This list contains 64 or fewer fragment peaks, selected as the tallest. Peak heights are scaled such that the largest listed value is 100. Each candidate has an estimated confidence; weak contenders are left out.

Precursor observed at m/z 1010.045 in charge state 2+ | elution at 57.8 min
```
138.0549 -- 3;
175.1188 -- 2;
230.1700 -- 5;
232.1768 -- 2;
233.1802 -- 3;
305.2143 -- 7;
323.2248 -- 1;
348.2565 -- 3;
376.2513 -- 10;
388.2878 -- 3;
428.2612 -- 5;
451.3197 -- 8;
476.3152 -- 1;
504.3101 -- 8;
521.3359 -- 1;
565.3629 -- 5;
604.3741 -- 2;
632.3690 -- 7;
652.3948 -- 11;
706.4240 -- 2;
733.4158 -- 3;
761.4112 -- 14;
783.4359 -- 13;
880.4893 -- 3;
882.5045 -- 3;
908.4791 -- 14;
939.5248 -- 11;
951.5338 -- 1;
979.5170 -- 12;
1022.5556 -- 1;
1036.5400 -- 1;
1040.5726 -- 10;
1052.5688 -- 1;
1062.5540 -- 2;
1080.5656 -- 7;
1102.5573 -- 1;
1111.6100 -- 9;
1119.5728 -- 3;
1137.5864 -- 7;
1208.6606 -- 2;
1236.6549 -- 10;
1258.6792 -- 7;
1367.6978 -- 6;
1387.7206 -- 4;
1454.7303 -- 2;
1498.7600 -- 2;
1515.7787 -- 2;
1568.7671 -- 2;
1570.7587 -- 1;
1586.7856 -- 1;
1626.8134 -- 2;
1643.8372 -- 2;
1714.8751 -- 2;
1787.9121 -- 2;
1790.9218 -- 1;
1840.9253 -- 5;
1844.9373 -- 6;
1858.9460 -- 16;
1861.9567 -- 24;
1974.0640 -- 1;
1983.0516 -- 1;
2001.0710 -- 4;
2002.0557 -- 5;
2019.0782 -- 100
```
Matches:
  [TMTpro]-AQQEFATGVMSNK[TMTpro] - very high, 99%
Modified residues: a TMTpro tag on the N-terminus and a TMTpro tag on K13; Molecular formula: C75[13C]14H145N19[15N]4O27S; Calculated monoisotopic mass: 2018.0752 Da; Share of listed intensity explained: 76%; Backbone bonds with an ion: 12 of 12; Source protein: Secretory carrier-associated membrane protein 1 (Scamp1, P56603); Protein positions: 299-311; Organism: Rattus norvegicus; Order taken from the database: none
Ions assigned: tag ion = 305.21, a1 = 348.26, b1 = 376.25, y1 = 451.32, a2 = 476.32, b2 = 504.31, y2 = 565.36, a3 = 604.37, b3 = 632.37, y3 = 652.39, a4 = 733.42, b4 = 761.41, y4 = 783.44, a5 = 880.49, y5 = 882.50, b5 = 908.48, y6 = 939.52, b6 = 979.52, y7-18 = 1022.56, y7 = 1040.57, a7 = 1052.57, b7-18 = 1062.55, b7 = 1080.57, y8 = 1111.61, b8-18 = 1119.57, b8 = 1137.59, a9 = 1208.66, b9 = 1236.65, y9 = 1258.68, b10 = 1367.70, y10 = 1387.72, b11 = 1454.73, y11-17 = 1498.76, y11 = 1515.78, b12 = 1568.77, y12-17 = 1626.81, y12 = 1643.84, p = 2019.08

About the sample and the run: Biological source: Rattus norvegicus. Recorded for this sample: material: hippocampus; time: aged (70 weeks old at start); tmt mix: ethanol gavage and water gavage rats; fraction: 4. For digestion, trypsin was used. The experiment used Q Exactive HF as its mass spectrometer.